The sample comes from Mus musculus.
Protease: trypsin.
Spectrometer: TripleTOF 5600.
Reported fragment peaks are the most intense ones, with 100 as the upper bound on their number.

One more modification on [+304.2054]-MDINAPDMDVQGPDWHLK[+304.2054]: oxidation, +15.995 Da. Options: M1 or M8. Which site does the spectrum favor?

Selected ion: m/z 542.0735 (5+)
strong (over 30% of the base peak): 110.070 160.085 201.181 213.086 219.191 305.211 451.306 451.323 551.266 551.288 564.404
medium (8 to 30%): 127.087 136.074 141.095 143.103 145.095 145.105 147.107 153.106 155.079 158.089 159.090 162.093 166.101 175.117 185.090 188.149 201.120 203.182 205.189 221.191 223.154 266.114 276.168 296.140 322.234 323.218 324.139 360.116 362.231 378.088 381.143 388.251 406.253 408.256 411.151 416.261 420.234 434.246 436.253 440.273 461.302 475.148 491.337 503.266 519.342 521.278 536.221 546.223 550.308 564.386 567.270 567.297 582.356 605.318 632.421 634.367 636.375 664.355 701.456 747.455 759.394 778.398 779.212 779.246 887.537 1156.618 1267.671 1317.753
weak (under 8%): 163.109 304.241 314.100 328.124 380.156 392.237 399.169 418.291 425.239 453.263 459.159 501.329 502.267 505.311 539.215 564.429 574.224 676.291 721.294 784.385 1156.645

Localized to M8: [+304.2054]-MDINAPDM[+15.9949]DVQGPDWHLK[+304.2054]. Agreement with b1 at 436.253, b2 at 551.288 and b4 at 778.398 is found for M8 but not for M1.

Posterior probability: 99%
Peak assignments: 110.070 = H immonium; 159.090 = W immonium; 305.211 = intact tag; 399.169 = int(PDW); 408.256 = a1; 436.253 = b1; 451.323 = y1; 475.148 = int(PDM[+15.9949]D); 536.221 = int(PDWH); 550.308 = y6++; 551.288 = b2; 564.404 = y2; 636.375 = a3; 664.355 = b3; 701.456 = y3; 778.398 = b4; 887.537 = y4; 1156.645 = y7; 1267.671 = y8-NH3